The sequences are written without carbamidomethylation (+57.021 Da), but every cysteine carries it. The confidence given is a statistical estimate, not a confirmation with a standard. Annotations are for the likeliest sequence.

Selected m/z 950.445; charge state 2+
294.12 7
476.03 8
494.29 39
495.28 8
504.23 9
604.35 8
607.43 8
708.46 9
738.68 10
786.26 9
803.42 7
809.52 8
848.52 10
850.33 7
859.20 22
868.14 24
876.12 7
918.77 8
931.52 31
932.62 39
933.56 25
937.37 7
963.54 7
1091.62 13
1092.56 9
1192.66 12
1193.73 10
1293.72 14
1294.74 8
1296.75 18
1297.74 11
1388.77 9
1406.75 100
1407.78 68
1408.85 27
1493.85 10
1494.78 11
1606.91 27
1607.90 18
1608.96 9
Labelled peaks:
m/z 294.12: y2+
m/z 494.29: y4+
m/z 495.28: y4+ 13C
m/z 604.35: b5+
m/z 607.43: y5+
m/z 708.46: y6+
m/z 809.52: y7+
m/z 848.52: b7+
m/z 859.20: b15-H2O++
m/z 868.14: b15++
m/z 876.12: y15-H2O++
m/z 963.54: b8+
m/z 1091.62: b9+
m/z 1092.56: b9+ 13C
m/z 1192.66: b10+
m/z 1193.73: b10+ 13C
m/z 1293.72: b11+
m/z 1294.74: b11+ 13C
m/z 1296.75: y11+
m/z 1297.74: y11+ 13C
m/z 1388.77: b12-H2O+
m/z 1406.75: b12+
m/z 1407.78: b12+ 13C
m/z 1493.85: b13+
m/z 1494.78: b13+ 13C
m/z 1606.91: b14+
m/z 1607.90: b14+ 13C
Proposed peptide: MQTDKPFDQTTISLQM[Oxidation]
Conf.: 99%
Not ruled out: none in contention
Calculated mass: 1898.8754 Da | Bonds covered: 10 of 15 | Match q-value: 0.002 | Organism: Homo sapiens | Neutral mass: 1898.875 Da | Termini: one end was not made by the enzyme

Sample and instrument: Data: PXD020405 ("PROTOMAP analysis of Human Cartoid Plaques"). The sample was taken from Homo sapiens. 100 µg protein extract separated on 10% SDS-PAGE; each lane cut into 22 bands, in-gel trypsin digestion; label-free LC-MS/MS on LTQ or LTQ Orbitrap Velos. Proteolytic enzyme: trypsin. Fragmented by CID. Fragment m/z values are accurate only to about 0.5.